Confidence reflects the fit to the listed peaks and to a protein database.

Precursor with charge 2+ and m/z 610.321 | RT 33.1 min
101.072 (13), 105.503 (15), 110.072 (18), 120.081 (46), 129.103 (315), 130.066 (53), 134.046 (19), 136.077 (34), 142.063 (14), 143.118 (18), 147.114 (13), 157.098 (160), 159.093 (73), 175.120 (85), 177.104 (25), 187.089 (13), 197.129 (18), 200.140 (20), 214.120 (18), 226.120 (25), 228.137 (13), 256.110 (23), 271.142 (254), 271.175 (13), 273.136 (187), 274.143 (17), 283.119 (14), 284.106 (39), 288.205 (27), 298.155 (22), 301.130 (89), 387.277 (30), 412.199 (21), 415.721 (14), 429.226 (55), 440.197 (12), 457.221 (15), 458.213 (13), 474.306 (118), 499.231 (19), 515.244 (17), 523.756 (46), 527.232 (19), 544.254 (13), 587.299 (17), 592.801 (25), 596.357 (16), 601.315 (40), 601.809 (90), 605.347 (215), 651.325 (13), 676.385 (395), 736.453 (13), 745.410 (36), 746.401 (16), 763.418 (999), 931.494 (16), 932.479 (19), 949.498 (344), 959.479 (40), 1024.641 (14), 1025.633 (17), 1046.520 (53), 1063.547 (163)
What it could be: {"GVNWSAMSVIR": 0.99}
Elemental formula: C53H86N16O15S
Monoisotopic mass: 1218.6179 Da
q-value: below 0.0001
From protein: Uncharacterized protein (C3Y92_06070, A0A4P6HLM1)
Residues: 356-366
Peak assignments:
101.072 13 none
105.503 15 none
110.072 18 none
120.081 46 none
129.103 315 a2
130.066 53 none
134.046 19 none
136.077 34 none
142.063 14 none
143.118 18 none
147.114 13 none
157.098 160 b2
159.093 73 Imm-W
175.120 85 y1
177.104 25 none
187.089 13 none
197.129 18 none
200.140 20 none
214.120 18 internal-VN
226.120 25 none
228.137 13 none
256.110 23 none
271.142 254 b3
271.175 13 y2-NH3
273.136 187 internal-NW-CO
274.143 17 none
283.119 14 none
284.106 39 none
288.205 27 y2
298.155 22 none
301.130 89 internal-NW
387.277 30 y3
412.199 21 none
415.721 14 none
429.226 55 a4
440.197 12 b4-NH3
457.221 15 b4
458.213 13 none
474.306 118 y4
499.231 19 none
515.244 17 none
523.756 46 y9-NH3++
527.232 19 b5-NH3
544.254 13 b5
587.299 17 none
592.801 25 none
596.357 16 none
601.315 40 p-H2O++
601.809 90 p-NH3++
605.347 215 y5
651.325 13 none
676.385 395 y6
736.453 13 none
745.410 36 y7-H2O
746.401 16 none
763.418 999 y7
931.494 16 y8-H2O
932.479 19 y8-NH3
949.498 344 y8
959.479 40 none
1024.641 14 none
1025.633 17 none
1046.520 53 y9-NH3
1063.547 163 y9

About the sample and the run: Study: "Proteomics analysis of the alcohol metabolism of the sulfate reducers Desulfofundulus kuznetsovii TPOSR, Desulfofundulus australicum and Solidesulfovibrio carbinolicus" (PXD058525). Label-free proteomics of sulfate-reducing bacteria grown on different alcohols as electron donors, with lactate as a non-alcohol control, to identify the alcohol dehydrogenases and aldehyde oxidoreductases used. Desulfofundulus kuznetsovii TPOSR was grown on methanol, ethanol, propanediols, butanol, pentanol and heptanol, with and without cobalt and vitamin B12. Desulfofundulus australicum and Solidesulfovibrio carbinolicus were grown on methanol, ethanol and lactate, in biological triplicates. Sample details: material: cells; genotype: wild type; treatment: electron donor: methanol; dose: 20 mM; medium: sulfate basal medium with cobalt and vitamin B12; time: mid-exponential phase. The peptides come from proteins digested with trypsin. Precursors were fragmented using HCD; instrument: Orbitrap Exploris 480.